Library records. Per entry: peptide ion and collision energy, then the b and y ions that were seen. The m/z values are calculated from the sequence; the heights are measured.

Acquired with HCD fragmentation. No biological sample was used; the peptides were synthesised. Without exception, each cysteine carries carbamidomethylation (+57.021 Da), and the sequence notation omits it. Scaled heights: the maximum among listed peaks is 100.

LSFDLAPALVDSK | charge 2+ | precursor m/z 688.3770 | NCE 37
147.113	5	y1
201.123	31	b2
234.145	30	y2
348.192	3	b3
349.172	32	y3
365.211	6	y7(2+)
400.729	1	y8(2+)
448.240	28	y4
463.219	18	b4
561.324	19	y5
576.303	1	b5
632.361	8	y6
647.340	1	b6
729.414	100	y7
744.393	1	b7
800.451	34	y8
815.430	1	b8
913.535	10	y9
1028.562	10	y10
1175.631	4	y11
1262.663	2	y12

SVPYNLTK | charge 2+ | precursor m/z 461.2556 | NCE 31
147.113	9	y1
187.108	20	b2
248.160	7	y2
361.245	5	y3
368.205	100	y6(2+)
417.740	1	y7(2+)
475.287	19	y4
638.351	30	y5
735.404	71	y6

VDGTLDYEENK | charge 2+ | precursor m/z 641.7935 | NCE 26
147.113	9	y1
215.103	61	b2
261.156	15	y2
272.124	14	b3
373.172	20	b4
390.198	13	y3
455.711	6	y7(2+)
519.241	12	y4
601.283	5	b6
682.304	42	y5
797.331	100	y6
910.415	94	y7
1011.463	17	y8
1068.484	100	y9
1183.511	58	y10

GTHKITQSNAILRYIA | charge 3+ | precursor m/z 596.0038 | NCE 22
159.076	3	b2
203.139	6	y2
296.135	5	b3
318.197	1	y5(2+)
366.202	7	y3
374.739	7	y6(2+)
383.714	10	b7(2+)
410.258	1	y7(2+)
424.230	2	b4
427.230	14	b8(2+)
484.251	31	b9(2+)
519.770	100	b10(2+)
522.303	17	y4
537.314	7	b5
574.825	4	y10(2+)
576.312	61	b11(2+)
625.349	2	y11(2+)
632.854	10	b12(2+)
635.388	87	y5
638.362	4	b6
710.905	9	b13(2+)
745.938	9	y13(2+)
748.472	50	y6
766.421	6	b7
792.436	49	b14(2+)
814.468	8	y14(2+)
819.509	28	y7
848.978	15	b15(2+)
853.453	5	b8
933.552	8	y8
967.496	2	b9
1020.584	8	y9
1038.533	5	b10

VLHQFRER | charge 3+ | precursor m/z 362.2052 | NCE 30
175.119	12	y1
213.160	2	b2
230.635	1	y3(2+)
304.162	5	y2
304.169	5	y4(2+)
350.219	1	b3
368.198	17	y5(2+)
436.728	100	y6(2+)
460.263	1	y3
493.270	48	y7(2+)
607.331	3	y4
735.390	4	y5
872.449	1	y6

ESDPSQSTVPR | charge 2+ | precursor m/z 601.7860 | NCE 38
175.119	16	y1
217.082	3	b2
272.172	71	y2
332.109	3	b3
344.193	1	y6(2+)
371.240	15	y3
436.235	23	y8(2+)
472.288	25	y4
493.749	1	y9(2+)
559.320	85	y5
644.252	1	b6
687.378	46	y6
774.410	74	y7
871.463	100	y8
986.490	9	y9
1073.522	2	y10

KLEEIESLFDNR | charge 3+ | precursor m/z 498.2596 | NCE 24
175.119	1	y1
202.598	1	y3(2+)
242.186	1	b2
250.639	1	b4(2+)
276.132	18	y4(2+)
289.162	25	y2
307.181	1	b5(2+)
332.674	6	y5(2+)
371.229	2	b3
371.703	2	b6(2+)
376.190	3	y6(2+)
404.189	33	y3
415.219	4	b7(2+)
440.712	1	y7(2+)
471.761	1	b8(2+)
497.254	1	y8(2+)
500.271	12	b4
545.295	1	b9(2+)
551.257	100	y4
613.356	23	b5
664.341	11	y5
742.398	14	b6
751.373	21	y6
829.430	25	b7
880.416	2	y7
942.514	9	b8

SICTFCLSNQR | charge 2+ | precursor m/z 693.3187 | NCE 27
175.119	8	y1
201.123	30	b2
303.178	11	y2
361.154	25	b3
389.187	2	y6(2+)
417.220	21	y3
462.202	8	b4
462.721	4	y7(2+)
504.252	60	y4
513.245	2	y8(2+)
593.261	71	y9(2+)
617.337	43	y5
777.367	100	y6
924.436	88	y7
1025.483	90	y8
1185.514	89	y9

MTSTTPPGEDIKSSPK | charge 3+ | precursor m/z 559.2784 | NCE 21
233.095	33	b2
244.166	1	y2
320.127	2	b3
330.208	2	y6(2+)
421.175	2	b4
522.223	6	b5
529.280	1	y10(2+)
546.325	1	y5
577.806	90	y11(2+)
628.330	26	y12(2+)
678.854	14	y13(2+)
722.370	100	y14(2+)
772.894	30	y15(2+)
1057.552	1	y10
1154.605	3	y11

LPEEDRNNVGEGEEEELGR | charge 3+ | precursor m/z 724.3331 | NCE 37
175.119	71	y1
211.144	32	b2
232.140	32	y2
345.224	47	y3
474.267	49	y4
603.310	48	y5
627.291	11	b11(2+)
732.352	60	y6
794.372	28	y14(2+)
851.885	22	y15(2+)
861.395	25	y7
916.406	45	y16(2+)
918.416	87	y8
980.928	84	y17(2+)
1029.454	85	y18(2+)
1047.459	22	y9
1104.480	100	y10
1203.549	11	y11